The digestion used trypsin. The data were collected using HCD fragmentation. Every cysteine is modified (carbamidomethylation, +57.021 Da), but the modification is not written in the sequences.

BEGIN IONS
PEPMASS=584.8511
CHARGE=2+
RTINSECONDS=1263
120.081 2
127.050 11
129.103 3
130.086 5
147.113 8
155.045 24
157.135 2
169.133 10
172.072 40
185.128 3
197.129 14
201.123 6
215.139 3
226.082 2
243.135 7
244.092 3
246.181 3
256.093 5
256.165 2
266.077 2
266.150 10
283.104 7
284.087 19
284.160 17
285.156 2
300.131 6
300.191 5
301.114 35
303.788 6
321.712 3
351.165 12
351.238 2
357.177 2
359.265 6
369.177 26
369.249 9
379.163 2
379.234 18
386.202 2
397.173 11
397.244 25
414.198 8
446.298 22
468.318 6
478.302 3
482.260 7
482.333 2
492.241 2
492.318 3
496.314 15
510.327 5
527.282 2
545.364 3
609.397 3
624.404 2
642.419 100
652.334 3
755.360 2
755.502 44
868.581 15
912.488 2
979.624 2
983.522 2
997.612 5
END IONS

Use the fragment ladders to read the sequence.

The precursor's neutral mass is 1167.688 Da, given m/z 584.8511 and charge 2+.

y ions read from the C-terminal end; the starting point is water plus a proton (19.018):
y1 147.113: +128.095 = K
y2 246.181: +99.068 = V
y3 359.265: +113.084 = L/I
y4 446.298: +87.033 = S
y5 545.364: +99.066 = V
y6 642.419: +97.055 = P
y7 755.502: +113.083 = L/I
y8 868.581: +113.079 = L/I
End of the y ladder to MH+: 300.11 = perhaps H + Y, or N + W (order unknown)

From a start of one proton (1.007), the b ions read from the N-terminal end:
b2 172.072: +171.065 = perhaps G + N (order unknown)
b3 301.114: +129.042 = tentatively E
b4 414.198: +113.084 = L/I
b5 527.282: +113.084 = L/I

Putting the steps together: <171.065><129.042>LLPVSLVK. This is not a full sequence. L is written for L/I.

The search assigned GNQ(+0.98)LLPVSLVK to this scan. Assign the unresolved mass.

GN weighs 171.064, for the gap of 171.065.
Q(+0.98) weighs 129.043, for the gap of 129.042.
Peptide mass: 1167.686 Da (calculated).

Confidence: confident
Assigned peaks: [(147.11, "y1 +K"), (246.18, "y2 +V"), (359.27, "y3 +L"), (446.30, "y4 +S"), (545.36, "y5 +V"), (642.42, "y6 +P"), (321.71, "y6^2"), (755.50, "y7 +L"), (868.58, "y8 +L"), (172.07, "b2 +GN"), (301.11, "b3 +Q(+0.98)"), (414.20, "b4 +L"), (527.28, "b5 +L"), (129.10, "y1-H2O"), (130.09, "y1-NH3"), (624.40, "y6-H2O"), (369.25, "y7-H2O^2"), (979.62, "y9-H2O"), (155.05, "b2-NH3"), (283.10, "b3-H2O"), (284.09, "b3-NH3"), (397.17, "b4-NH3"), (386.20, "a4"), (169.13, "int. PV-CO"), (197.13, "int. PV"), (201.12, "int. SL"), (215.14, "int. Q(+0.98)L-CO"), (243.14, "int. Q(+0.98)L"), (244.09, "int. NQ(+0.98)"), (266.15, "int. PVS-H2O"), (284.16, "int. PVS"), (300.19, "int. VSL"), (357.18, "int. NQ(+0.98)L"), (397.24, "int. LPVS"), (496.31, "int. PVSLV")]